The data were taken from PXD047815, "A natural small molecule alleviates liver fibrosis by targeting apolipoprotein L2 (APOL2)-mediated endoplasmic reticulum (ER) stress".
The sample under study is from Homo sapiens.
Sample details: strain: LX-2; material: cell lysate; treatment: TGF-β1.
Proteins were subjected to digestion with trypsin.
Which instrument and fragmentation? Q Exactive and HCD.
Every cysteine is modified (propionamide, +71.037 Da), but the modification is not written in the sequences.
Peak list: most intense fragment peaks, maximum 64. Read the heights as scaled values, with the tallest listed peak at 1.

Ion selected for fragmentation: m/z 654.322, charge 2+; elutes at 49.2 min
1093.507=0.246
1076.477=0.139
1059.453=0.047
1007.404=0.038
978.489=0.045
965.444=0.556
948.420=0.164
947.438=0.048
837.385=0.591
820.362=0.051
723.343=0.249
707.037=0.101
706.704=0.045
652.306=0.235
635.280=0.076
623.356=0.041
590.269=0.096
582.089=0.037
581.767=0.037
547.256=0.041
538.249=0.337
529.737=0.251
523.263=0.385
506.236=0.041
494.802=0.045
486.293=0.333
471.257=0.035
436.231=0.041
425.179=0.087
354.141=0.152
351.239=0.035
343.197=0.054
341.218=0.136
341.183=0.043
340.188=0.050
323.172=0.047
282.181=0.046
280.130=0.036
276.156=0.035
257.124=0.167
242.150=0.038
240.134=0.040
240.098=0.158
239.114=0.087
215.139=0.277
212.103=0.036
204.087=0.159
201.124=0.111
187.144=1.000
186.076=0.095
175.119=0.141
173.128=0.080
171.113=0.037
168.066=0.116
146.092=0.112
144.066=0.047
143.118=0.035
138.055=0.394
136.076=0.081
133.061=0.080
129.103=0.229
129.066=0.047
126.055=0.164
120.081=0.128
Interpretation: TLQQNAESRFN
Probability: 0.99
Theoretical neutral mass: 1306.6266 Da | Intensity explained: 56% | Cleavages seen: 9 of 10 | Protein match: BAG family molecular chaperone regulator 2 (BAG2, O95816) | Residues: 201-211 | Species: Homo sapiens | Residues whose order the peaks leave open: T1-L2
Fragment ions:
  133.06 y1
  280.13 y2
  436.23 y3
  523.26 y4
  652.31 y5
  723.34 y6
  837.39 y7
  965.44 y8
  1093.51 y9
  547.26 y9^2+
  215.14 b2
  343.20 b3
  471.26 b4
  506.24 y4-NH3
  635.28 y5-NH3
  820.36 y7-NH3
  947.44 y8-H2O
  948.42 y8-NH3
  1076.48 y9-NH3
  538.25 y9-H2O^2+
  187.14 a2
  242.15 int. LQ
  257.12 int. QQ
  120.08 imm(F)